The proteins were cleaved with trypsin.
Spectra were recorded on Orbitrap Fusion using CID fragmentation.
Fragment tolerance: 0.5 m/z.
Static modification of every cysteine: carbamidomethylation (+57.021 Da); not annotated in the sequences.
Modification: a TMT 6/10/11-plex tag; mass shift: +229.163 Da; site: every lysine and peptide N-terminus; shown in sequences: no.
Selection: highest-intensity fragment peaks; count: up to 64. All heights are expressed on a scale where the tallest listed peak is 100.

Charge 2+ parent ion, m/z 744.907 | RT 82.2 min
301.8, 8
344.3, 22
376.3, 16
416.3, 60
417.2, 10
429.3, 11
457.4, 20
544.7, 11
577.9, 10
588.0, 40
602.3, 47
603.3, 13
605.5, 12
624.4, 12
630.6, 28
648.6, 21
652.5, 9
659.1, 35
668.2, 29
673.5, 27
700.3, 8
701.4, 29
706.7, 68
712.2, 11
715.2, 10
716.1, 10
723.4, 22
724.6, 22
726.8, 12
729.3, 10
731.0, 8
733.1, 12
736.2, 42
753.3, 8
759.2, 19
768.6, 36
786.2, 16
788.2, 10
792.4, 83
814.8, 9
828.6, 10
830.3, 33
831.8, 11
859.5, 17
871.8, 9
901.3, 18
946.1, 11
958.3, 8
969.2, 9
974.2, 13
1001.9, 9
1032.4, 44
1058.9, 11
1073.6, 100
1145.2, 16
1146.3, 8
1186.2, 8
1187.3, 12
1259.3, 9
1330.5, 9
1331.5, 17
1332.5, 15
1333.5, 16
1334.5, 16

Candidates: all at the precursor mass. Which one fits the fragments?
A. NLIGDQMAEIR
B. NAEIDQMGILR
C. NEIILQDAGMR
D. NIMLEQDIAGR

NIMLEQDIAGR, labeled D.

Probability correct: 0.99
Assigned peaks: b7 at 1073.6 | y4 at 416.3 | y9 at 1032.4 | precursor-18^2+ at 736.2 | b3 at 588.0 | y6 at 659.1 | b5 at 830.3 | b4 at 701.4 | a4 at 673.5 | b1 at 344.3 | b2 at 457.4 | y8 at 901.3 | a2 at 429.3 | y7 at 788.2 | y4 isotope at 417.2 | b6 at 958.3